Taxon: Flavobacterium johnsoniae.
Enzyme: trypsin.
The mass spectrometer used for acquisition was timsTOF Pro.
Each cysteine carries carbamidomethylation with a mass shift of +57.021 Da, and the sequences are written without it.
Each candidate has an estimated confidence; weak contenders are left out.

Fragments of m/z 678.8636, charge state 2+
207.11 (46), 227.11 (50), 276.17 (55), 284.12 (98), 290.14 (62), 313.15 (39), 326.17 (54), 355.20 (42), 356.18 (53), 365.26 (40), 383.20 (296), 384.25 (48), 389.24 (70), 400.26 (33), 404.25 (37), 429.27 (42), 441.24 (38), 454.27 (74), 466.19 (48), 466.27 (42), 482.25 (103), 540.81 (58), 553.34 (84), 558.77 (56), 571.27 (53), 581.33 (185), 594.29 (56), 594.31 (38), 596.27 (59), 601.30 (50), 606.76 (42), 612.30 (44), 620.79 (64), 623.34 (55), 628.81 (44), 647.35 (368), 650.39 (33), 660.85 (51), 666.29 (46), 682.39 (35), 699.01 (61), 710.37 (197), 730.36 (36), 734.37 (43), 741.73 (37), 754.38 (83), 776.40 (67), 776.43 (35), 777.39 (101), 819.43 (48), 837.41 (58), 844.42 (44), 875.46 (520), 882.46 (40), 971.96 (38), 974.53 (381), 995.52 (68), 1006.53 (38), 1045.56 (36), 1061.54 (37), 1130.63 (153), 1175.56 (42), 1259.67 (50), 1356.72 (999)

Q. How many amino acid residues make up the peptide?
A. The peptide is 12 residues long.

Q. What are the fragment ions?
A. 290.14 y2+; 647.35 y5+; 776.40 y6+; 875.46 y7+; 974.53 y8+; 1130.63 y10+; 1259.67 y11+; 227.11 b2+; 284.12 b3+; 383.20 b4+; 581.33 b6+; 710.37 b7+; 355.20 a4+; 553.34 a6+; 1356.72 parent+

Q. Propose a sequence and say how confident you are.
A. PEGVVVEPFLDR
Match probability: 0.99

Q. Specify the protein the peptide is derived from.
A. Cobalt-zinc-cadmium resistance protein CzcA (SAMN05444388_1253, A0A1M6Y2J2), residues 320 to 331.

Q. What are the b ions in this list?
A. b2, b3, b4, b6 and b7.

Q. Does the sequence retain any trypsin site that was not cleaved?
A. None were missed.

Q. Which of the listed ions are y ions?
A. y2, y5, y6, y7, y8, y10 and y11.